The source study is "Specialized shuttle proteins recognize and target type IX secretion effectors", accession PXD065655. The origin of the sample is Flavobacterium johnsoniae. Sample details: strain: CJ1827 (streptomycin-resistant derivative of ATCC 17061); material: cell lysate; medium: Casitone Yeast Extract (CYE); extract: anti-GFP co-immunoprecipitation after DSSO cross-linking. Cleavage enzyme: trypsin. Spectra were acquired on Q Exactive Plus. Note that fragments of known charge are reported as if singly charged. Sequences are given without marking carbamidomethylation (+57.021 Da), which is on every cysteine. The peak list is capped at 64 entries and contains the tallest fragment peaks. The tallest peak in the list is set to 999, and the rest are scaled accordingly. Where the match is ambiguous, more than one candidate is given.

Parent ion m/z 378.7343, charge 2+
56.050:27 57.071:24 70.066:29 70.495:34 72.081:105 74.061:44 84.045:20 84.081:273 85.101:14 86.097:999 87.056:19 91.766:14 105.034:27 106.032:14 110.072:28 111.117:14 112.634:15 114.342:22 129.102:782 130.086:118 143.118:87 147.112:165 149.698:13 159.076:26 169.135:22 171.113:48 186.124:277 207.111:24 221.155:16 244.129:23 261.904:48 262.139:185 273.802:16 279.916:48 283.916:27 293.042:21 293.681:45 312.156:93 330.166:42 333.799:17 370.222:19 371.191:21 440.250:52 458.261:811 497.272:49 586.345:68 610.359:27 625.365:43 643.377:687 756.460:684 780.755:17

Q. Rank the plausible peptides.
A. LGKPVDK [secure]

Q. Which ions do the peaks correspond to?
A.
imm P 70.066
imm V 72.081
imm K-NH3 84.081
imm L/I 86.097
y1-H2O+ 129.102
y1-NH3+ 130.086
a2+ 143.118
y1+ 147.112
b2+ 171.113
internal GK 186.124
y2-H2O+ 244.129
y2+ 262.139
y5++ 293.681
internal PVD 312.156
precursor-NH3++ 370.222
y4-H2O+ 440.250
y4+ 458.261
b6+ 610.359
y6-H2O+ 625.365
y6+ 643.377
precursor+ 756.460